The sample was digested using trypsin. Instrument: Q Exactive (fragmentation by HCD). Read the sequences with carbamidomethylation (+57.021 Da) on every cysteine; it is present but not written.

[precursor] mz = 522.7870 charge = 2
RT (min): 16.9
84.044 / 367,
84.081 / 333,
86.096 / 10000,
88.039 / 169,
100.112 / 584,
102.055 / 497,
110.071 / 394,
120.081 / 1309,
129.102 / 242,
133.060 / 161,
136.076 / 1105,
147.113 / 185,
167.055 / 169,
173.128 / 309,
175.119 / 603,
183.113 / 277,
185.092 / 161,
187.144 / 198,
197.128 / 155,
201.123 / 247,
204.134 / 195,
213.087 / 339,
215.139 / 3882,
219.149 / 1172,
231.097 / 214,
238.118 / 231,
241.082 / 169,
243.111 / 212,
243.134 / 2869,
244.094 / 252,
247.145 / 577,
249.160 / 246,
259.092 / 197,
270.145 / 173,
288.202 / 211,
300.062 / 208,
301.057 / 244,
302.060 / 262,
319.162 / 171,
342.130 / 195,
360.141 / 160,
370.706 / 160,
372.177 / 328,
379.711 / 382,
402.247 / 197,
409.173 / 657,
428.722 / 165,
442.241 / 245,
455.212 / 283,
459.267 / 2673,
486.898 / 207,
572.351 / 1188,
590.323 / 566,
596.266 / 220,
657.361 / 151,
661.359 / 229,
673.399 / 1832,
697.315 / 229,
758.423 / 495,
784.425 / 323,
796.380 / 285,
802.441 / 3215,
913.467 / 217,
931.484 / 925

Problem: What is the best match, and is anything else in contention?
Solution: IEETIGNIR (0.99)

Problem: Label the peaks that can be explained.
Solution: 84.044 imm(E-H2O), 86.096 imm(L/I), 102.055 imm(E), 175.119 y1, 213.087 ET-H2O internal, 215.139 a2, 231.097 ET internal, 241.082 EE-H2O internal, 243.134 b2, 259.092 EE internal, 288.202 y2, 342.130 EET-H2O internal, 360.141 EET internal, 372.177 b3, 402.247 y3, 442.241 y4-NH3, 455.212 b4-H2O, 459.267 y4, 572.351 y5, 673.399 y6, 784.425 y7-H2O, 802.441 y7, 913.467 y8-H2O, 931.484 y8

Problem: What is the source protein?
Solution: Glycerophosphodiester phosphodiesterase GDPDL1 (GDPDL1, Q7Y208, Arabidopsis thaliana), residues 566 to 574; it is shared, with other genes numbering 5.

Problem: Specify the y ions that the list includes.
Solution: y1, y2, y3, y4, y5, y6, y7 and y8.